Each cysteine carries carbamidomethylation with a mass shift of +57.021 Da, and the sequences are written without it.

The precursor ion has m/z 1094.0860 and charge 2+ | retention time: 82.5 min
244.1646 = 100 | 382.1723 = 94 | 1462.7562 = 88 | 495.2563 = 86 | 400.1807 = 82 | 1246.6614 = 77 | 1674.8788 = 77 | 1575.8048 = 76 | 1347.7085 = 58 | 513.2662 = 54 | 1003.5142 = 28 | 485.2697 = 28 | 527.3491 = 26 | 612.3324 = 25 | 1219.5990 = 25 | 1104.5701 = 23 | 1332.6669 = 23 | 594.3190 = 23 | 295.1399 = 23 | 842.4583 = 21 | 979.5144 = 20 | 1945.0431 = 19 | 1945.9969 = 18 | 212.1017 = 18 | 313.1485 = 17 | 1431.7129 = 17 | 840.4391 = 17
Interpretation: SPNTIVLDTPVAHAEDLGLPK, 99%
PTMs: none; Molecular formula: C97H159N25O32; Calculated monoisotopic mass: 2186.1583 Da; Precursor mass error: -0.4 ppm; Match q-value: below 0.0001; Neutral mass: 2186.157 Da
Matched peaks:
212.1017	internal PN
244.1646	y2
295.1399	internal PNT-H2O
313.1485	internal PNT
382.1723	b4-H2O
400.1807	b4
485.2697	a5
495.2563	b5-H2O
513.2662	b5
527.3491	y5
594.3190	b6-H2O
612.3324	b6
840.4391	b8
842.4583	y8
979.5144	y9
1246.6614	y12
1347.7085	y13
1462.7562	y14
1575.8048	y15
1674.8788	y16

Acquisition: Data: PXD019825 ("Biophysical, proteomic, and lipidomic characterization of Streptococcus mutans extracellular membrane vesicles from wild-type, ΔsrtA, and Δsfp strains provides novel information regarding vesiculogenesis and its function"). Organism(s): Streptococcus mutans serotype C. Conditions of this sample: material: cytoplasmic membrane; medium: Terleckyj defined medium; genotype: srtA deletion. Digested with trypsin. Acquired on Q Exactive HF.